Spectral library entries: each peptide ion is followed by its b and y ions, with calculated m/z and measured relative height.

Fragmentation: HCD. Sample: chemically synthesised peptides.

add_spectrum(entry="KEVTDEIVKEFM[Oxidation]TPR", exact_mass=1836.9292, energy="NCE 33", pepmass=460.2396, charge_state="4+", mz_array=[175.119,258.145,272.172,357.213,373.219,458.261,462.734,512.268,520.255,568.810,573.288,667.323,702.330,796.366], intensity_array=[1.00,0.12,0.31,0.31,0.19,0.12,0.69,0.62,0.12,0.12,0.38,0.12,0.25,0.25], annotation=["y1","b2","y2","b3","y3","b4","y7++","y8++","y4","y9++","b5","y5","b6","y6"])

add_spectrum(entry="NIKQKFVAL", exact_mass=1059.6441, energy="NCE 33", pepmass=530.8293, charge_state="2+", mz_array=[132.102,203.139,228.134,302.207,306.695,356.229,380.229,417.266,429.763,449.276,465.282,473.808,484.288,577.371,612.383,705.429,759.451,833.524,858.520,929.557,946.608], intensity_array=[0.54,1.00,0.50,0.12,0.02,0.14,0.31,0.48,0.25,0.04,0.13,0.17,0.24,0.27,0.16,0.30,0.23,0.95,0.22,0.06,0.02], annotation=["y1","y2","b2","y3","b5++","b3","b6++","y7++","b7++","y4","b8++","y8++","b4","y5","b5","y6","b6","y7","b7","b8","y8"])

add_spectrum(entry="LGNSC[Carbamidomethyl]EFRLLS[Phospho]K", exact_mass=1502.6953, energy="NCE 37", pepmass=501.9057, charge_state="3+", mz_array=[147.113,171.113,285.156,964.431,1077.515], intensity_array=[1.00,0.60,0.09,0.11,0.12], annotation=["y1","b2","b3","b8","b9"])

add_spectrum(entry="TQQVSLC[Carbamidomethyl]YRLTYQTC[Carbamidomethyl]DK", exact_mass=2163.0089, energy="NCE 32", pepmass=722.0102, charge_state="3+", mz_array=[147.113,230.114,262.140,358.172,422.170,457.241,523.218,625.322,651.277,674.322,754.337,757.377,810.879,814.340,854.395,903.929,915.388,967.959,1028.472,1507.667,1707.783], intensity_array=[0.43,0.79,0.22,0.30,0.28,0.05,0.35,0.04,0.06,0.07,0.29,0.04,0.20,0.14,1.00,0.68,0.08,0.73,0.07,0.05,0.04], annotation=["y1","b2","y2","b3","y3","b4","y4","b10++","y5","y10++","y11++","b12++","y12++","y6","y13++","y14++","y7","y15++","y8","y11","y13"])

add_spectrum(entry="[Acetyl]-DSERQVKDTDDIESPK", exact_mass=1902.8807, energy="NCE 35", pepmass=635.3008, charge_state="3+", mz_array=[147.113,244.166,245.077,329.643,331.198,374.119,443.225,460.240,500.738,530.221,551.262,573.324,608.776,658.279,666.289,688.351,722.831,757.348,765.892,787.352,803.378,830.413,830.868,873.929,885.442,904.426,1000.469,1019.453,1147.548,1216.544,1331.571], intensity_array=[0.22,1.00,0.04,0.01,0.53,0.01,0.02,0.15,0.34,0.24,0.07,0.24,0.21,0.53,0.36,0.21,0.05,0.72,0.02,0.04,0.20,0.01,0.05,0.05,0.13,0.25,0.07,0.35,0.05,0.02,0.03], annotation=["y1","y2","b2","b5++","y3","b3","b7++","y4","b8++","b4","b9++","y5","b10++","b5","b11++","y6","b12++","b6","y13++","b13++","y7","y14++","b14++","y15++","b7","y8","b8","y9","y10","b10","b11"])

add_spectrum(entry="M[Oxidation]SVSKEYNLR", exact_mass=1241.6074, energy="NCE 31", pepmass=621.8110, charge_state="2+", mz_array=[175.119,235.075,288.203,334.143,402.246,411.727,421.175,455.243,504.777,548.293,565.309,678.313,694.352,822.447,841.376,909.479,1008.547,1095.579], intensity_array=[0.14,0.27,0.04,0.29,0.06,0.05,0.05,0.17,0.19,0.18,0.30,0.02,0.47,0.30,0.01,1.00,0.18,0.11], annotation=["y1","b2","y2","b3","y3","y6++","b4","y7++","y8++","y9++","y4","b6","y5","y6","b7","y7","y8","y9"])